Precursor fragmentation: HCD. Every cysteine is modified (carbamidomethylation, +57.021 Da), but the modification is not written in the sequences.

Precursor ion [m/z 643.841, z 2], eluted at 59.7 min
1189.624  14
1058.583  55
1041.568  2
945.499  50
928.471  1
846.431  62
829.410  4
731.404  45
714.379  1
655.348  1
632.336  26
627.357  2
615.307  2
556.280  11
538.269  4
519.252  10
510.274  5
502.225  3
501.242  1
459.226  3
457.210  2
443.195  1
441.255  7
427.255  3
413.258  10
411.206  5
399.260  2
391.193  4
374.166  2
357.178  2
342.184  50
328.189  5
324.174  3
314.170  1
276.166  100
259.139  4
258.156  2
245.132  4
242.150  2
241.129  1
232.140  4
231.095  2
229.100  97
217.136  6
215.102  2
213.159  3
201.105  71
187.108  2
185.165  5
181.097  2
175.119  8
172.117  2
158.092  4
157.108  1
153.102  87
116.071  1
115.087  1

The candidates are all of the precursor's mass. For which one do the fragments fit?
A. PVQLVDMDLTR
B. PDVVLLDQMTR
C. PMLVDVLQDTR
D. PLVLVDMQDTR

Option C, PMLVDVLQDTR. Number of matched b and y ions: 3 for A, 3 for B, 15 for C and 5 for D.

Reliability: confident, 99%
Explained peaks: 276.166 -> y(2) | 229.100 -> b(2) | 201.105 -> a(2) | 846.431 -> y(7) | 1058.583 -> y(9) | 945.499 -> y(8) | 342.184 -> b(3) | 731.404 -> y(6) | 632.336 -> y(5) | 1189.624 -> y(10) | 556.280 -> b(5) | 519.252 -> y(4) | 413.258 -> a(4) | 175.119 -> y(1) | 441.255 -> b(4) | 217.136 -> internal-ML-CO | 328.189 -> internal-LVD | 185.165 -> internal-LV-CO | 391.193 -> y(3) | 259.139 -> y(2)-NH3 | 245.132 -> internal-ML | 829.410 -> y(7)-NH3 | 538.269 -> b(5)-H2O | 158.092 -> y(1)-NH3 | 213.159 -> internal-LV | 324.174 -> b(3)-H2O | 427.255 -> internal-LVDV | 502.225 -> y(4)-NH3 | 459.226 -> internal-MLVD | 258.156 -> y(2)-H2O | 374.166 -> y(3)-NH3 | 357.178 -> internal-LQD | 615.307 -> y(5)-NH3 | 627.357 -> a(6) | 187.108 -> internal-VD-CO | 215.102 -> internal-VD | 242.150 -> internal-LQ | 501.242 -> y(4)-H2O | 928.471 -> y(8)-NH3 | 655.348 -> b(6) | 314.170 -> internal-VDV | 157.108 -> y(1)-H2O | 714.379 -> y(6)-NH3